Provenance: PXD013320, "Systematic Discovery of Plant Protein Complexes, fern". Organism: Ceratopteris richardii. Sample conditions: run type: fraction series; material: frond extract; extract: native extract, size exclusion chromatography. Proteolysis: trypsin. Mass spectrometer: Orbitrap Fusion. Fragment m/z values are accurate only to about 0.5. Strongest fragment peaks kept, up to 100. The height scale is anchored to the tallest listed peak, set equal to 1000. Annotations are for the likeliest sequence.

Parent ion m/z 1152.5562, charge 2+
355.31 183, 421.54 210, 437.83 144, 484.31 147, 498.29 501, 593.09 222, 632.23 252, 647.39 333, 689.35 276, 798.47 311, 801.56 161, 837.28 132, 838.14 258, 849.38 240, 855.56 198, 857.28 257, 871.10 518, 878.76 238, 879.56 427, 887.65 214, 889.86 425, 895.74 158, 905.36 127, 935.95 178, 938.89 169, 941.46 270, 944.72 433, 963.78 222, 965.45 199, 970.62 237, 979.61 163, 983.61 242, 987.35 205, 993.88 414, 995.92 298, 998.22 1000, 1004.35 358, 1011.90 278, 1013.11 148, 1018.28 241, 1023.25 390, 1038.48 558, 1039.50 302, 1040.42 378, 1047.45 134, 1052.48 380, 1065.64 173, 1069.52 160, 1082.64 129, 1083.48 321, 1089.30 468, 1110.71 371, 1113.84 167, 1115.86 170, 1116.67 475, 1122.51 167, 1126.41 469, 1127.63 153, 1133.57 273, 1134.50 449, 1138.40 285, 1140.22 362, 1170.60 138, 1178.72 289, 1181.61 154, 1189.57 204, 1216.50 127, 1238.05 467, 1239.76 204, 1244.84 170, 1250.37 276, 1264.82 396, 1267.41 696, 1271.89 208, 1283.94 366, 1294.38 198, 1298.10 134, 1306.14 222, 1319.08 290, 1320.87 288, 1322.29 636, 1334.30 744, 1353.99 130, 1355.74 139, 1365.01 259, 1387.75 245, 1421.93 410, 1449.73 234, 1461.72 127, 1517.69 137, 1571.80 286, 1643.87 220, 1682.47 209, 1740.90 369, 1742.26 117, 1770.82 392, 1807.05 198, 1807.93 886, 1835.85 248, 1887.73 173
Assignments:
ion	m/z
y4	498.29
y7 +DEL	855.56
y8 +D	970.62
y9 +V	1069.52
y10 +G	1126.41
y11 +L	1239.76
y15	1643.87
y16 +P	1740.90
y16 2+	871.10
y17 +M(+15.99)	1887.73
y17 2+	944.72
b11	1178.72
b14 +GVD	1449.73
y7-H2O	837.28
b10-H2O	1047.45
y19 2+ or b10	1065.64
Match: SSLEM(+15.99)PGISFLGVDDELPPER
Confidence in the match: high
Other possibilities: -
Formula: C100H158N24O36S
Theoretical neutral mass: 2303.0991 Da
Precursor error: -0.6 ppm
Cleavages seen: 9 of 20
Stretches of unproven order: S1-E4, G7-F10, D15-L17, P18-R21